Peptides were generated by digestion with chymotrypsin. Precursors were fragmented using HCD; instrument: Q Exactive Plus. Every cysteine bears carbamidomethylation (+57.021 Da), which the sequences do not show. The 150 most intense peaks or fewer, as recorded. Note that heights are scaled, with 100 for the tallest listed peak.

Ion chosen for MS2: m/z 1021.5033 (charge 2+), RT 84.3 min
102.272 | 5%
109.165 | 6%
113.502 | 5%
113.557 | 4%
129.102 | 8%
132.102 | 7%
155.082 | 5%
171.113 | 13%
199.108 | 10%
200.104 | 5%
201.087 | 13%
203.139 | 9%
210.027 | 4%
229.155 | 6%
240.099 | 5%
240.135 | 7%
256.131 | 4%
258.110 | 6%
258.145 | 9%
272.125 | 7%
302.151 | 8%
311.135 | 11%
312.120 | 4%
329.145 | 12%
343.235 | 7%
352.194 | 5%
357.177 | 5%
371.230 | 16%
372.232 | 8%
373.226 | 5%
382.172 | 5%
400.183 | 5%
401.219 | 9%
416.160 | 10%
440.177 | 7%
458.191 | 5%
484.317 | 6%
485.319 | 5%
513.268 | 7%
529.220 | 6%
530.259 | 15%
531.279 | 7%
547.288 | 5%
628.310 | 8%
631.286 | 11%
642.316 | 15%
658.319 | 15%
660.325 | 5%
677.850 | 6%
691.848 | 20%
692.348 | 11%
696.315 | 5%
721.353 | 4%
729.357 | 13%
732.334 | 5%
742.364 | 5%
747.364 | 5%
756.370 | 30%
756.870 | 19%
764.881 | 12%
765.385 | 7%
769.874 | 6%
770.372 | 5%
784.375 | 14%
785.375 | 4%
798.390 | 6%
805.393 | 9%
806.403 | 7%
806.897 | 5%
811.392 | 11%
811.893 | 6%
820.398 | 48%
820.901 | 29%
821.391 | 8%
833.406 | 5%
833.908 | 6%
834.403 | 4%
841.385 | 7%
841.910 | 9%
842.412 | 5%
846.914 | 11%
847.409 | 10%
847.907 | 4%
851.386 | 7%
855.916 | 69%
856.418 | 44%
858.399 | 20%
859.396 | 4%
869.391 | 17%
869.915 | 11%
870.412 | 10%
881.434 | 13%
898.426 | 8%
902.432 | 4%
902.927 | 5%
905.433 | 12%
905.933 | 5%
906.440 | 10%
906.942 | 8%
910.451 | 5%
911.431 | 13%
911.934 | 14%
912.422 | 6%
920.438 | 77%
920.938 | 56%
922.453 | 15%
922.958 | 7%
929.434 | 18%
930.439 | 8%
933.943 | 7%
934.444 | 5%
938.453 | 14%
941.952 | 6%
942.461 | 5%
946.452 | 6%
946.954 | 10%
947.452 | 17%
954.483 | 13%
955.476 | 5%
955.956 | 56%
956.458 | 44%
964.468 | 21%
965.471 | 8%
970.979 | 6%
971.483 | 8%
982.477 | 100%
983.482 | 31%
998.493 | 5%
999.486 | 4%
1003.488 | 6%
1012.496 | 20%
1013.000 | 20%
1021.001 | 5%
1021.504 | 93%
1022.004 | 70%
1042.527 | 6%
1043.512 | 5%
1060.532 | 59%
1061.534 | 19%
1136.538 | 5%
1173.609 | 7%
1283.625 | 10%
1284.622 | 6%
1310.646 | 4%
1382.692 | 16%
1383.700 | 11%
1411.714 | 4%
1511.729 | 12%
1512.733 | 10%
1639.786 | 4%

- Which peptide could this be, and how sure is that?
  TPGCSKTHLPGFVEQAEAL (99%)

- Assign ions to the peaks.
  132.10 [y1] | 155.08 [internal PG] | 171.11 [a2] | 199.11 [b2] | 200.10 [internal QA] | 201.09 [internal AE] | 203.14 [y2] | 240.10 [internal EQ-H2O] | 256.13 [b3] | 258.11 [internal EQ] | 272.13 [internal AEA] | 302.15 [internal PGF] | 311.14 [internal EQA-H2O] | 329.15 [internal EQA] | 357.18 [internal VEQ] | 400.18 [internal QAEA] | 401.22 [internal PGFV] | 416.16 [b4] | 458.19 [internal EQAE] | 513.27 [y5-H2O] | 530.26 [internal PGFVE] | 531.28 [y5] | 631.29 [b6] | 642.32 [b12^2] | 658.32 [internal PGFVEQ] | 660.33 [y6] | 691.85 [b13^2] | 692.35 [b13^2 isotope] | 732.33 [b7] | 742.36 [y7-NH3] | 747.36 [b14-H2O^2] | 756.37 [b14^2] | 756.87 [b14^2 isotope] | 811.39 [b15-H2O^2] | 811.89 [b15-H2O^2 isotope] | 820.40 [b15^2] | 820.90 [b15^2 isotope] | 846.91 [b16-H2O^2] | 847.41 [b16-H2O^2 isotope] | 847.91 [b16-H2O^2 2nd isotope] | 851.39 [b8-H2O] | 855.92 [b16^2] | 856.42 [b16^2 isotope] | 869.39 [b8] | 911.43 [b17-H2O^2] | 911.93 [b17-H2O^2 isotope] | 920.44 [b17^2] | 920.94 [b17^2 isotope] | 922.45 [y17^2] | 922.96 [y17^2 isotope] | 946.45 [y9-NH3] | 946.95 [b18-H2O^2] | 947.45 [b18-NH3^2] | 954.48 [a9] | 955.96 [b18^2] | 956.46 [b18^2 isotope] | 964.47 [b9-H2O] | 965.47 [b9-H2O isotope] | 970.98 [y18^2] | 971.48 [y18^2 isotope] | 982.48 [b9] | 983.48 [b9 isotope] | 1012.50 [p-H2O^2] | 1013.00 [p-H2O^2 isotope] | 1021.50 [p^2] | 1022.00 [p^2 isotope] | 1042.53 [y10-H2O] | 1043.51 [y10-NH3] | 1060.53 [y10] | 1061.53 [y10 isotope] | 1173.61 [y11] | 1283.63 [b12] | 1284.62 [b12 isotope] | 1382.69 [b13] | 1383.70 [b13 isotope] | 1411.71 [y13] | 1511.73 [b14] | 1512.73 [b14 isotope] | 1639.79 [b15]

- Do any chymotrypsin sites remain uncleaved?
  1: after F12.

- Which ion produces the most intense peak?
  m/z 982.477 is identified as b9, representing the first 9 residues (TPGCSKTHL), charge 1+.

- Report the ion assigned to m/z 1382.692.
  The identity of the m/z 1382.692 peak is b13: the first 13 residues (TPGCSKTHLPGFV), charge 1+.

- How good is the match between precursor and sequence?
  We calculate m/z 1021.5042, so the error is -0.9 ppm.